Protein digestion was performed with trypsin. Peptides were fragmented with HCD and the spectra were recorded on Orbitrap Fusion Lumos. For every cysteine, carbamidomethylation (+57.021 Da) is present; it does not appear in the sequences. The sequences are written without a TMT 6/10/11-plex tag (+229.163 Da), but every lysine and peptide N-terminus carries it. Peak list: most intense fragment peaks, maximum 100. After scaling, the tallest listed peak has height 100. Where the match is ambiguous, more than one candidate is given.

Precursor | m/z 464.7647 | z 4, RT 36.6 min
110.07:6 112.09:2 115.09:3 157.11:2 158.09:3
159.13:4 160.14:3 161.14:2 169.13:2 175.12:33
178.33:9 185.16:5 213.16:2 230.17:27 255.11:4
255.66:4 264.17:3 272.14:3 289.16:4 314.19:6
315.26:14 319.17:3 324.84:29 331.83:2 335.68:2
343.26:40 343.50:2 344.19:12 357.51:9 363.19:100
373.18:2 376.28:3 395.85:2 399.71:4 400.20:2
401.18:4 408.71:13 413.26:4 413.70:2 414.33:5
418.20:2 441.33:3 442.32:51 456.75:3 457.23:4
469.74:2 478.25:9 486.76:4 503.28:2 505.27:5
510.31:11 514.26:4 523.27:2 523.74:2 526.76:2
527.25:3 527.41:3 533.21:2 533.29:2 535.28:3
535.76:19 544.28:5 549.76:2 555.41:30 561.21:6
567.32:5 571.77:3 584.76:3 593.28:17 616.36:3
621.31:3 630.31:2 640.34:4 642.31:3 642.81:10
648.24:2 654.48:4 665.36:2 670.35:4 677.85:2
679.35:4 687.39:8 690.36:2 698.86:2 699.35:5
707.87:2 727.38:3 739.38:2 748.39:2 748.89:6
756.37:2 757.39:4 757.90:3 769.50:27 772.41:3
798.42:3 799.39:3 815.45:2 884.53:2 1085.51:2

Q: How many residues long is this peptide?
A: 13 residues in total.

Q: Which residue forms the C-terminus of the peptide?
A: The residue is arginine (R).

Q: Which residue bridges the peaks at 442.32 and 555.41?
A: The gap equals 113.09 and corresponds to leucine or isoleucine (L/I), which has a residue mass of 113.08.

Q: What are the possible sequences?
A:
* IVLVDDRECPVRR | 99%

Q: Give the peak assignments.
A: 112.09 immonium R-NH3 | 157.11 y1-H2O | 158.09 y1-NH3 | 175.12 y1 | 185.16 int(VL-CO) | 213.16 int(VL) | 230.17 tag ion | 255.66 y4-NH3^2+ | 264.17 y4^2+ | 272.14 int(DR) | 314.19 y2-NH3 | 315.26 a1 | 324.84 y7^3+ | 335.68 y5-NH3^2+ | 343.26 b1 | 344.19 y5^2+ | 363.19 y8^3+ | 399.71 y6-H2O^2+ | 400.20 y6-NH3^2+ | 401.18 int(DRE) | 408.71 y6^2+ | 413.26 y3-NH3 | 414.33 a2 | 442.32 b2 | 478.25 y7-NH3^2+ | 486.76 y7^2+ | 505.27 y12^3+ | 510.31 y4-NH3 | 527.41 a3 | 535.76 y8-NH3^2+ | 544.28 y8^2+ | 555.41 b3 | 561.21 int(DREC) | 593.28 y9-NH3^2+ | 642.81 y10-NH3^2+ | 654.48 b4 | 665.36 b9^2+ | 670.35 y5-NH3 | 698.86 y11-H2O^2+ | 699.35 y11-NH3^2+ | 707.87 y11^2+ | 748.39 y12-H2O^2+ | 748.89 y12-NH3^2+ | 769.50 b5 | 799.39 y6-NH3 | 884.53 b6

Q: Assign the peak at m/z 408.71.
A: What appears at m/z 408.71 is y6^2+, namely the last 6 residues (ECPVRR), charge 2+.

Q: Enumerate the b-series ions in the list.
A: b1, b2, b3, b4, b5, b6 and b9.

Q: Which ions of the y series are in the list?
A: y1, y4, y5, y6, y7, y8, y11 and y12.